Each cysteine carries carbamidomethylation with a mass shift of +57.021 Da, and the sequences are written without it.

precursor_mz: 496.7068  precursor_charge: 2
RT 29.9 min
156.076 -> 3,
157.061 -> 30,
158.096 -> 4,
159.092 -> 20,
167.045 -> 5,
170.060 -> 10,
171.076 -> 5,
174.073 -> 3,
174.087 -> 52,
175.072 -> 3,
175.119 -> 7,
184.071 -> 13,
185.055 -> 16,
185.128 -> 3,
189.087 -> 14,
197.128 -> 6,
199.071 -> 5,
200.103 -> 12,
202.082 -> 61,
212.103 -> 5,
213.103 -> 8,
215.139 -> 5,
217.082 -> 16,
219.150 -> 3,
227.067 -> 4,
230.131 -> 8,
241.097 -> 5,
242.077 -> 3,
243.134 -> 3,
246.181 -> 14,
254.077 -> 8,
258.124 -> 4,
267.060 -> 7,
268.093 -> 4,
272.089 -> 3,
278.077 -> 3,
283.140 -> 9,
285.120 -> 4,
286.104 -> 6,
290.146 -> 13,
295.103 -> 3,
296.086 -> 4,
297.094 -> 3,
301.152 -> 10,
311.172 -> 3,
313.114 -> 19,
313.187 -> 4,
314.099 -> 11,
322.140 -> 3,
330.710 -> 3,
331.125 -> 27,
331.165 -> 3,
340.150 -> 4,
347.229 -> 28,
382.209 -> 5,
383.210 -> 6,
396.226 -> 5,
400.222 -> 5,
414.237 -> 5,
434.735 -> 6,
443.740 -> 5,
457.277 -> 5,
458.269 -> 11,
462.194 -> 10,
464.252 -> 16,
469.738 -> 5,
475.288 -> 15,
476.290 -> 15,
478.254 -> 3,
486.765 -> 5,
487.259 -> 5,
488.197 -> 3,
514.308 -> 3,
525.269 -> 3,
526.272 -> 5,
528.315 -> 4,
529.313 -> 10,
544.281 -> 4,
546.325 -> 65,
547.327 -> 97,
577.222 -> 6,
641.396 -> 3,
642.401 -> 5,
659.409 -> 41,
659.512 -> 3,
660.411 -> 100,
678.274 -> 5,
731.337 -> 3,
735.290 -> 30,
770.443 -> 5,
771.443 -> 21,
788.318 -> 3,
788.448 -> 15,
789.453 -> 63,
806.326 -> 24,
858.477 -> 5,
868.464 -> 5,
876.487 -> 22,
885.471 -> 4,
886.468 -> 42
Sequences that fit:
1. WAGTDGDDR, highly likely, 90%
Modifications: none
Molecular formula: C40H57N13O17
Mass error: -0.5 ppm
Matched intensity: 13%
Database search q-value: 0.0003
From protein: Porin (aq_1862, O67714)
Taxon: Aquifex aeolicus
Observed mass: 991.399 Da
Specificity: one end was not made by the enzyme
Order not shown by the fragments: G6-D7
Fragment ions: 159.09 immonium W | 175.12 y1 | 230.13 a2 | 258.12 b2 | 290.15 y2 | 331.13 y6-NH3²⁺ | 462.19 y4 | 488.20 precursor-NH3²⁺ | 577.22 y5 | 678.27 y6 | 735.29 y7 | 788.32 y8-H2O | 806.33 y8

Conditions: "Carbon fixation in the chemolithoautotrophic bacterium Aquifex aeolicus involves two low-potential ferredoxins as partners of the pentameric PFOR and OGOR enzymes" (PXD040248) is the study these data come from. The sample derives from Aquifex aeolicus. Sample conditions: strain: VF5; material: cells; medium: SME mineral medium with thiosulfate under H2/CO2; time: late exponential phase; extract: total protein extract (5% SDS), S-Trap digestion. The protein sample was treated with trypsin for digestion. Fragmentation was carried out by HCD, with Q Exactive as the instrument.